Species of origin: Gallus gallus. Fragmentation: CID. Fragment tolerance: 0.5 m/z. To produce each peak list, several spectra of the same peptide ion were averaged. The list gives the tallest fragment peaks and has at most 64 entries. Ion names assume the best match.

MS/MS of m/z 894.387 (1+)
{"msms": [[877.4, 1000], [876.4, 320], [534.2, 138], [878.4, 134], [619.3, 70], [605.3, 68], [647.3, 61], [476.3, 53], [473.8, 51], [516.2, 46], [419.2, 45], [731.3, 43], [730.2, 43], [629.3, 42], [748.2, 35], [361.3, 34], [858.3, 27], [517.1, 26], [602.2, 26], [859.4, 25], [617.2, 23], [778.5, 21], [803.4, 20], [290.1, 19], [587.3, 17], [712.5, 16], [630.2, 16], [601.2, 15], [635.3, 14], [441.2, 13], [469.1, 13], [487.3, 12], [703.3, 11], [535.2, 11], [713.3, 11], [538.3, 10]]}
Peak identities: 476.3 y4 | 605.3 y5 +E | 534.2 b4 | 516.2 b4-H2O | 629.3 b5-H2O | 876.4 precursor-H2O | 877.4 precursor-NH3 | 535.2 b4+i
Possible sequences:
1. C[+57.0215]EEDITK (high, 99%)
Modifications: carbamidomethylation on C1; Elemental formula: C35H59N9O16S; Calculated monoisotopic mass: 893.3800 Da; Matched intensity: 66%; Bond coverage: 3 of 6; From protein: Ovoinhibitor (SPINK5, P10184); Organism: Gallus gallus; Residues whose order the peaks leave open: C1-E2, I5-K7